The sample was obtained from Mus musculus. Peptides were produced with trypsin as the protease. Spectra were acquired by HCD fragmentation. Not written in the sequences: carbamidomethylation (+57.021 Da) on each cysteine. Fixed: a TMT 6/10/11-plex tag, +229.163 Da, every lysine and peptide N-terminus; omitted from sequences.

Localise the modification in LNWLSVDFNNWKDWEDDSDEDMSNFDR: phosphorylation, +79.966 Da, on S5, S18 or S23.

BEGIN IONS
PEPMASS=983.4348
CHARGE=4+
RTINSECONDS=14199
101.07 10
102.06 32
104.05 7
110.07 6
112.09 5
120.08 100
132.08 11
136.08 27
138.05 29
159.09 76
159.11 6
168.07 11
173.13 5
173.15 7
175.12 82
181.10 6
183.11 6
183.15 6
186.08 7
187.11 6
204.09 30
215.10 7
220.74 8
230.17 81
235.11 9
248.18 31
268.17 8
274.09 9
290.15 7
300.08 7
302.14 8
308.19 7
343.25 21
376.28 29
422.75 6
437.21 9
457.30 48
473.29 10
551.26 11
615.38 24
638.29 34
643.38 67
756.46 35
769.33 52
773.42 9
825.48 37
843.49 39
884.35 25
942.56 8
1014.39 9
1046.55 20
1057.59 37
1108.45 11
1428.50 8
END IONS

The modified residue is S18: LNWLSVDFNNWKDWEDDS[Phospho]DEDMSNFDR. Localization to S18 is in line with y5 at 638.29, y6 at 769.33 and y7 at 884.35; localization to S23 is not. There is a fit between b5 at 843.49, b6 at 942.56 and b7 at 1057.59 and S18, and none between b5 at 843.49, b6 at 942.56 and b7 at 1057.59 and S5.

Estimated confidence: 99%
Peak labels: F immonium at 120.08; y1 at 175.12; whole tag at 230.17; W immonium at 159.09; b3 at 643.38; y6 at 769.33; b2 at 457.30; b5 at 843.49; b5-18 at 825.48; b7 at 1057.59; b4 at 756.46; y5 at 638.29; E immonium at 102.06; y7 at 884.35; a3 at 615.38; b1 at 343.25; y4 at 551.26; int(KD) at 473.29; y3 at 437.21; int(NWKD) at 773.42; b6 at 942.56; int(SVD) at 302.14; int(VD) at 215.10; M immonium at 104.05; y2 at 290.15; int(SV-28) at 159.11; int(SV) at 187.11; R-17 immonium at 112.09